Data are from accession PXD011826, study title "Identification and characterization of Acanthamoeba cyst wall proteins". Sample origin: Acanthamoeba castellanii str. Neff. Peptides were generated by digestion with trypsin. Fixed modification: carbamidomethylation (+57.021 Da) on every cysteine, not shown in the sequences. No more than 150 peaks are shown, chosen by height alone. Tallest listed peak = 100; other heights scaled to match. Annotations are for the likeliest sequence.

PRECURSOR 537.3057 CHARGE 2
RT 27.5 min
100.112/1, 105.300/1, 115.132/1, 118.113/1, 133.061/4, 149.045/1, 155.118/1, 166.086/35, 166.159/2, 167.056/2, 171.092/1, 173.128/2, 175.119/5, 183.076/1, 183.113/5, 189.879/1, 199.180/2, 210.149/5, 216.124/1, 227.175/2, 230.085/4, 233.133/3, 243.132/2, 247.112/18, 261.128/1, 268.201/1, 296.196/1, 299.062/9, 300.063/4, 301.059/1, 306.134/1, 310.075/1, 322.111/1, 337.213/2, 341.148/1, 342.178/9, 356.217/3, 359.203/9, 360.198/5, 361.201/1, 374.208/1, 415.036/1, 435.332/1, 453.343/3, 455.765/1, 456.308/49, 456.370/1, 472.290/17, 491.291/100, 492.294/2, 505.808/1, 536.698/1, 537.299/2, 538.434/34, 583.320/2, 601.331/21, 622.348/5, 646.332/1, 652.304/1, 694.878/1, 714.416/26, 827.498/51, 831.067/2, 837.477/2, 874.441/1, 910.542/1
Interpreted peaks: y1 (175.119), y3 (359.203), y4 (472.290), y5 (601.331), y6 (714.416), y7 (827.498), b2 (247.112), b3 (360.198), y3-NH3 (342.178), y5-H2O (583.320), y8-CH4SO (910.542), b2-CH4SO (183.113), b3-CH4SO (296.196), int. LIE (356.217), b3 iso1 (361.201)
Interpretation: VM(ox)LIEIPSR
Assignment confidence: confident, 99%
Formula: C47H84N12O14S
Theoretical neutral mass: 1072.5951 Da
Bonds covered: 6 of 8
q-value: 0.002
Protein's organism: Acanthamoeba castellanii
Measured neutral mass: 1072.597 Da